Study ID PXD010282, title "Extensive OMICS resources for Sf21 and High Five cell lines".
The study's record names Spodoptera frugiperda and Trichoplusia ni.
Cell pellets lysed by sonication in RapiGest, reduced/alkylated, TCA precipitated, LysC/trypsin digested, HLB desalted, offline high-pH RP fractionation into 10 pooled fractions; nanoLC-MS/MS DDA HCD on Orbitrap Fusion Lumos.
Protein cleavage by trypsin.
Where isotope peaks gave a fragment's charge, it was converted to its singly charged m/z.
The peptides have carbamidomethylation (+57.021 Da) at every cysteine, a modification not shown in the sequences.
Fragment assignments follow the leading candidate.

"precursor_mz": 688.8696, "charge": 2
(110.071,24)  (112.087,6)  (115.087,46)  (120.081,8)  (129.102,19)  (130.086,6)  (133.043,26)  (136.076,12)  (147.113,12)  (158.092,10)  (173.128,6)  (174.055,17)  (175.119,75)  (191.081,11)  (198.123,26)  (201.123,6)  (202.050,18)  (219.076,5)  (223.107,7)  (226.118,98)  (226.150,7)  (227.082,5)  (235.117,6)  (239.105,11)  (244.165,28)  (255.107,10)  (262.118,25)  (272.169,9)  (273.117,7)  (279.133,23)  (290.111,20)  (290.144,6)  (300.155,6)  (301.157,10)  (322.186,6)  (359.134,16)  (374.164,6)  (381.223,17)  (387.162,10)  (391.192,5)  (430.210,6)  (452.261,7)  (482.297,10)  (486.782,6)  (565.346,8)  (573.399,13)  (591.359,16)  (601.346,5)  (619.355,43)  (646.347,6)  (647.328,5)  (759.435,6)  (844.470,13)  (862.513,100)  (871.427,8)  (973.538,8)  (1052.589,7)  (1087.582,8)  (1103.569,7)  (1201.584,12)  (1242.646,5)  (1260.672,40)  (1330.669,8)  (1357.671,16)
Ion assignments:
| m/z | ion |
|---|---|
| 110.071 | imm(H) |
| 129.102 | y1-H2O |
| 130.086 | y1-NH3 |
| 147.113 | y1 |
| 191.081 | a1 |
| 244.165 | y2 |
| 262.118 | a2 |
| 290.111 | b2 |
| 322.186 | int(LAH) |
| 381.223 | y3 |
| 387.162 | b3 |
| 452.261 | y4 |
| 482.297 | int(PSILA) |
| 486.782 | y9-H2O++ |
| 565.346 | y5 |
| 619.355 | int(PSILAH) |
| 862.513 | y8 |
| 973.538 | y9-NH3 |
Suggested sequence: W[Dioxidation]APQPSILAHPK, 90%
Modifications: dioxidation on W1
Mass error: -0.1 ppm
Intensity explained: 35%
Cleavages seen: 8 of 11
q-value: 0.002
Neutral mass: 1375.725 Da
Order taken from the database: W1-A2, P5-I7